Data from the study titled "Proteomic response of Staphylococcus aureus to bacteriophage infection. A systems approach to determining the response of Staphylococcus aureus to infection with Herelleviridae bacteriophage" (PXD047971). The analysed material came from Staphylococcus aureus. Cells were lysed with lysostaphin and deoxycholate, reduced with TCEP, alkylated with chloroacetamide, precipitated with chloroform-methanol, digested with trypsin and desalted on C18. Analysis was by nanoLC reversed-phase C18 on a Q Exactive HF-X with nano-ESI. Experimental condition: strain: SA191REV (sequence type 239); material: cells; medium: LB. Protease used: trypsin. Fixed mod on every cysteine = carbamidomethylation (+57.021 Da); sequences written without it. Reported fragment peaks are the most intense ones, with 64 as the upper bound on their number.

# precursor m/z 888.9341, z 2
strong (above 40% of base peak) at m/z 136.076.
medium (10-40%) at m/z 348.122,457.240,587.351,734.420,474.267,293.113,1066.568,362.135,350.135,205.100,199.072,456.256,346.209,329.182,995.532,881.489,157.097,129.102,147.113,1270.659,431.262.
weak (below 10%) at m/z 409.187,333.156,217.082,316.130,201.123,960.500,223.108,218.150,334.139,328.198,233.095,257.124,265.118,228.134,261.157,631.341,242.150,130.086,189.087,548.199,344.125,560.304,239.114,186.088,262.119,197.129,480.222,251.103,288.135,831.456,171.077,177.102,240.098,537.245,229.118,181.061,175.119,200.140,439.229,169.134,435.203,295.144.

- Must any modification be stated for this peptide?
  No reportable modification.

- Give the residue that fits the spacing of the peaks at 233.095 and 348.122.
  The step is 115.027; aspartate (D) has residue mass 115.027 and matches it.

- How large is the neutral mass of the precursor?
  A neutral mass of 1775.854 Da follows from (m/z − 1.00728) × 2.

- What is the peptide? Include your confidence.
  TMDIENIESLAEGLNK, high, 99%

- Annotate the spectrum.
  147.113  y1 +K
261.157  y2 +N
431.262  y4 +GL
560.304  y5 +E
631.341  y6 +A
831.456  y8 +SL
960.500  y9 +E
233.095  b2 +TM
348.122  b3 +D
129.102  y1-H2O
130.086  y1-NH3
205.100  a2

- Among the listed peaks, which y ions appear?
  y1, y2, y4, y5, y6, y8 and y9.

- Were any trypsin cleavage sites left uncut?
  No.

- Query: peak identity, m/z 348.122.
  You are looking at b3 at m/z 348.122, which corresponds to the first 3 residues (TMD), charge 1+.

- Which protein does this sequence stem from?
  Single-stranded-DNA-specific exonuclease RecJ (recJ, A0A6B5TRV3), residues 420 to 435 (shared; other genes: 3).